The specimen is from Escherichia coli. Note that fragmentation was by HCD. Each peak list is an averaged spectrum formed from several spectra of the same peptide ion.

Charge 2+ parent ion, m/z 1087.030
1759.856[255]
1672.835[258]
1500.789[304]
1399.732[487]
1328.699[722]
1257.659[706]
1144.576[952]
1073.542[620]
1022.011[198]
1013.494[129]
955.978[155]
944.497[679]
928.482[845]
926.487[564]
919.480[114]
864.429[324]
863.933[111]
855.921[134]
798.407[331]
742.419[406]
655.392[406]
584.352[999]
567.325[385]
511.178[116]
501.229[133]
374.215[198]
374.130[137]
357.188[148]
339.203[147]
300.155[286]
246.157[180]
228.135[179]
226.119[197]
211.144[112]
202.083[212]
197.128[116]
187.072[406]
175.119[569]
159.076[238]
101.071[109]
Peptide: DALNSGDTAALAE(+15.99)WSAPIQAR, probability 99%
Mods: oxidation on E13
Molecular formula: C92H145N27O34
Intensity explained: 70%
Cleavages seen: 16 of 20
What each peak is:
mz,ion
101.071,immonium Q
159.076,a2
175.119,y1
187.072,b2
202.083,NS internal
211.144,PI internal
228.135,LN internal
246.157,y2
300.155,b3
339.203,PIQ internal
357.188,y3-NH3
374.130,NSGD internal
374.215,y3
501.229,b5
567.325,y5-NH3
584.352,y5
655.392,y6
742.419,y7
1073.542,y9
1144.576,y10
1257.659,y11
1328.699,y12
1399.732,y13
1500.789,y14
1672.835,y16
1759.856,y17